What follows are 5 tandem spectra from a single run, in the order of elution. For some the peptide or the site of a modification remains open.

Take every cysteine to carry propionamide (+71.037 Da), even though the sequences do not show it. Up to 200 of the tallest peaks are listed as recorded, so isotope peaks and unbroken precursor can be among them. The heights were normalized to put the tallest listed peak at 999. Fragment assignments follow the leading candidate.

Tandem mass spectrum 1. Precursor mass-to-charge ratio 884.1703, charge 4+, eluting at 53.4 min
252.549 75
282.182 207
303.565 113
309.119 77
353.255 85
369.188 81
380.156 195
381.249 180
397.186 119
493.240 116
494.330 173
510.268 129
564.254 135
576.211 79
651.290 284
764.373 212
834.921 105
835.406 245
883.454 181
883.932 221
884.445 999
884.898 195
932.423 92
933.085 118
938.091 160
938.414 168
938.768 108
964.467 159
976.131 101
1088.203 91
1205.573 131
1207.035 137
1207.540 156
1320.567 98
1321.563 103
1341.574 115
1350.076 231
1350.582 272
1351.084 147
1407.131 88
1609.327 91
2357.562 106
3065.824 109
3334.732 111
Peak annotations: 282.182 -> internal-PAI | 309.119 -> b3-NH3 | 369.188 -> a4 | 380.156 -> b4-NH3 | 381.249 -> internal-PAIV | 397.186 -> b4 | 493.240 -> b5-NH3 | 510.268 -> b5 | 564.254 -> y4 | 651.290 -> y5 | 764.373 -> y6 | 835.406 -> y7 | 938.091 -> y25^3 | 1205.573 -> y11 | 1207.035 -> y21^2 | 1207.540 -> y21^2 iso1 | 1321.563 -> y23^2 | 1341.574 -> y24-NH3^2 | 1350.076 -> y24^2 | 1350.582 -> y24^2 iso1 | 1351.084 -> y24^2 iso2
Shortlist:
1) NNPAIVIIGNN[+0.9840]GQIHYDHQNDGANQALSSCQR, 0.70
2) NNPAIVIIGN[+0.9840]NGQIHYDHQNDGANQALSSCQR, 0.10
3) something unlisted, 0.20

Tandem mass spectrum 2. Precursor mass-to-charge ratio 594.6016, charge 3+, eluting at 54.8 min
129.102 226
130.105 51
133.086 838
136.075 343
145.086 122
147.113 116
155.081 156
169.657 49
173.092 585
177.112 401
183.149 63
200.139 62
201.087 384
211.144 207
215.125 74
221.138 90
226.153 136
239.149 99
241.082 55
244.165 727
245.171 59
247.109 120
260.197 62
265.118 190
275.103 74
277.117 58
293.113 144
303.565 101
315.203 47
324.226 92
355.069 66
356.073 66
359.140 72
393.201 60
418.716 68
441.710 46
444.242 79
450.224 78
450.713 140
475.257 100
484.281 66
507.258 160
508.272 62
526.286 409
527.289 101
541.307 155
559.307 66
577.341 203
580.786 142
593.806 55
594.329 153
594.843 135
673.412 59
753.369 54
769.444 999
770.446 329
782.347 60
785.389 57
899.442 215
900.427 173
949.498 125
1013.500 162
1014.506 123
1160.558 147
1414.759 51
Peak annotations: 129.102 -> y1-H2O | 130.105 -> y1-H2O iso1 | 136.075 -> imm Y | 147.113 -> y1 | 173.092 -> a2 | 201.087 -> b2 | 226.153 -> y2-H2O | 244.165 -> y2 | 245.171 -> y2 iso1 | 315.203 -> y3 | 441.710 -> y8-H2O^2 | 444.242 -> y4 | 450.713 -> y8^2 | 475.257 -> y9-CH4SO^2 | 507.258 -> y9^2 | 580.786 -> y10^2 | 782.347 -> y13-H2O^2 | 900.427 -> y8 | 949.498 -> y9-CH4SO | 1013.500 -> y9 | 1014.506 -> y9 iso1 | 1160.558 -> y10
Shortlist:
1) AEEYEFLT[-18.0106]PM[+15.9949]EEAPK, 0.50
2) AEEYEFLTPM[+15.9949]E[-18.0106]EAPK, 0.30
3) something unlisted, 0.20

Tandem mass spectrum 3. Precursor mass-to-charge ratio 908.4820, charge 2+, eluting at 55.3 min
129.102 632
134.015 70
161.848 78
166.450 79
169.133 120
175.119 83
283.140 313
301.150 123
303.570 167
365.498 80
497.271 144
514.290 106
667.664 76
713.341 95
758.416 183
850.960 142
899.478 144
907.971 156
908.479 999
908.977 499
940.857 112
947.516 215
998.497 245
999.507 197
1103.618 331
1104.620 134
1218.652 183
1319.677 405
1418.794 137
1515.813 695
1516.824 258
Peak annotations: 175.119 -> y1 | 283.140 -> b3-H2O | 301.150 -> b3 | 497.271 -> b5 | 713.341 -> b7 | 758.416 -> y14^2 | 850.960 -> y16^2 | 899.478 -> parent-H2O^2 | 908.479 -> parent^2 | 908.977 -> parent^2 iso1 | 947.516 -> y8 | 1103.618 -> y10 | 1104.620 -> y10 iso1 | 1218.652 -> y11 | 1319.677 -> y12 | 1515.813 -> y14 | 1516.824 -> y14 iso1
Shortlist:
1) N[+0.9840]GKPVTDGVSQTVFLPR, 0.90
Mods: deamidation on N1 | Matched intensity: 69% | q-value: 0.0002

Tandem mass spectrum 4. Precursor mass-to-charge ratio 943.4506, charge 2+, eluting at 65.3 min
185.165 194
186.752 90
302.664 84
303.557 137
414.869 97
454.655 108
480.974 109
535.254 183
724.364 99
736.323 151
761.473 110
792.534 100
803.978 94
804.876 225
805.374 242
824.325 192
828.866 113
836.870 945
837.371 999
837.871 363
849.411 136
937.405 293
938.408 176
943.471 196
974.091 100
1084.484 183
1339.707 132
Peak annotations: 185.165 -> a2 | 535.254 -> y4 | 804.876 -> y14-CH4SO^2 | 805.374 -> y14-CH4SO^2 iso1 | 824.325 -> y6 | 836.870 -> y14^2 | 837.371 -> y14^2 iso1 | 837.871 -> y14^2 iso2 | 937.405 -> y7 | 938.408 -> y7 iso1 | 1084.484 -> y8
Shortlist:
1) VLPGSSM[+15.9949]LFLCDMQEK with an M+1 precursor, 0.65
2) VLP[+15.9949]GSSMLFLCDMQEK with an M+1 precursor, 0.25

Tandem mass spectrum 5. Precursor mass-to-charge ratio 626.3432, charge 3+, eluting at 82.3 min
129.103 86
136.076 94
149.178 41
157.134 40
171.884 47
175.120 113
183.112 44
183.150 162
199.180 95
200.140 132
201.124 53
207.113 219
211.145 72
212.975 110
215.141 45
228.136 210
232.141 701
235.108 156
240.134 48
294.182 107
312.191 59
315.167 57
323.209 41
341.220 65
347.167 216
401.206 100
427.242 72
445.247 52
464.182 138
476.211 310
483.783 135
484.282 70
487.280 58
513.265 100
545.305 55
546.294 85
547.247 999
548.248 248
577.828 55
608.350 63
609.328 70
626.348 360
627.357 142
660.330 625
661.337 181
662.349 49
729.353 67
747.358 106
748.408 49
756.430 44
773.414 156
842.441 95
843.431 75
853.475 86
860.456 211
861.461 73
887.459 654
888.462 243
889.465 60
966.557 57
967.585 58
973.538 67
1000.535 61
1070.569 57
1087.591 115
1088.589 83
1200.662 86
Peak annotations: 175.120 -> y1 | 232.141 -> y2 | 545.305 -> b5 | 660.330 -> b6 | 661.337 -> b6 iso1 | 729.353 -> b7-H2O | 747.358 -> b7 | 842.441 -> b8-H2O | 843.431 -> b8-NH3 | 860.456 -> b8 | 861.461 -> b8 iso1
Shortlist:
1) STSRLDSLSVTLSPSLGR with an M+1 precursor, 0.85
2) something unlisted, 0.15
Mods: none | Matched intensity: 24% | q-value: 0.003

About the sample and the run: This one is from Bos taurus. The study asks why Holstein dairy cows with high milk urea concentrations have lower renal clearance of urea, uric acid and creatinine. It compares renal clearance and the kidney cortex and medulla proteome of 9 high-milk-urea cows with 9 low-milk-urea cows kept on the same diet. Sample conditions: strain: German Holstein; material: kidney cortex and medulla; medium: total mixed ration, 15% crude protein. Protease: trypsin. Acquired on Q Exactive HF.